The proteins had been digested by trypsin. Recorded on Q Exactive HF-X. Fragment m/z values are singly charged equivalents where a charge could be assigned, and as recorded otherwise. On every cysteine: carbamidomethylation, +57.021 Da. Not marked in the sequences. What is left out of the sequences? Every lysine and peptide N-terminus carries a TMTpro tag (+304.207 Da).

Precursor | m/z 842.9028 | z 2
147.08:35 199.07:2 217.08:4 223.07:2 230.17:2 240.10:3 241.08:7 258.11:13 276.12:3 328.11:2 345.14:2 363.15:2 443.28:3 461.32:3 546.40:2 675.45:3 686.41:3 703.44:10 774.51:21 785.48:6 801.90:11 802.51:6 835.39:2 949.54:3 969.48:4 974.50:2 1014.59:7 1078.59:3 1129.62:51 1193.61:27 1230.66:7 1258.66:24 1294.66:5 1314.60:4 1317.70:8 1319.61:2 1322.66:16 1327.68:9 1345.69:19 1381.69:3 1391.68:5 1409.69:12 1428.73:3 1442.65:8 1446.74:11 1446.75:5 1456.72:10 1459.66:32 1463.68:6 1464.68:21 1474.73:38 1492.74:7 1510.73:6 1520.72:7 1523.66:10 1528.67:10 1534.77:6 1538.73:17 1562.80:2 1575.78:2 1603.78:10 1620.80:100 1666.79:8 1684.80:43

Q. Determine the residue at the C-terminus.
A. Glutamine, written Q.

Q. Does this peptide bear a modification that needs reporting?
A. Yes. Modification entry: oxidation on M5.

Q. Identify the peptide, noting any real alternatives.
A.
  RIEVM(ox)EDESEQ, probability 0.99

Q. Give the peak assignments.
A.
147.08	y1
258.11	y2-18
276.12	y2
345.14	y3-18
363.15	y3
461.32	b1
546.40	a2
675.45	a3
686.41	b3-17
703.44	b3
774.51	a4
785.48	b4-17
802.51	b4
949.54	b5
1014.59	b6-64
1078.59	b6
1129.62	b7-64
1193.61	b7
1258.66	b8-64
1294.66	a8
1322.66	b8
1345.69	b9-64
1381.69	a9
1391.68	b9-18
1409.69	b9
1474.73	b10-64
1510.73	a10
1520.72	b10-18
1538.73	b10
1684.80	prec